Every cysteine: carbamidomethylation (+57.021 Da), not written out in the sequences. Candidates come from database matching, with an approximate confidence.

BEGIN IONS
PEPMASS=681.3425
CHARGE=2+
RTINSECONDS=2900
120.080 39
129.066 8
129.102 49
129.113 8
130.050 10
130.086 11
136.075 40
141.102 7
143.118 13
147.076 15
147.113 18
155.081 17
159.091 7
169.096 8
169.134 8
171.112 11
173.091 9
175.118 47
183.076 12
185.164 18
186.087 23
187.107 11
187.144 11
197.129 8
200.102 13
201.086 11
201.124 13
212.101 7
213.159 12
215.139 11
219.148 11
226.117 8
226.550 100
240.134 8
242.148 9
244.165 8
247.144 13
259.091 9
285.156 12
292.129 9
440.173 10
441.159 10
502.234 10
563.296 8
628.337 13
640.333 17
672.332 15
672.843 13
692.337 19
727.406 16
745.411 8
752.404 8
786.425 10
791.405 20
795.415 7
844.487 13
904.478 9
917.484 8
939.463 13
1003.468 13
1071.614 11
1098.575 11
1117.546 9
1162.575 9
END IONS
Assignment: QAEELVQ[+0.9840]AGLM[+15.9949]R (prob. 99%)
Modifications: deamidation on Q7 and oxidation on M11
Calculated monoisotopic mass: 1360.6657 Da
Error: +3.5 ppm
Bonds covered: 5 of 11
Order taken from the database: Q1-A2, E3-L5, A8-M11
Labelled peaks: 175.118 y1; 791.405 y7; 692.337 y6; 727.406 y7-CH4SO; 672.332 p-H2O++; 200.102 b2; 628.337 y6-CH4SO; 183.076 b2-NH3; 1098.575 y10-CH4SO; 441.159 b4-NH3; 440.173 b4-H2O; 1162.575 y10; 563.296 y5; 129.113 imm R

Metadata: Conditions of this sample: material: tomb wall material. Proteolysis was carried out with trypsin. Measurements were performed with Orbitrap Exploris 480 as the instrument.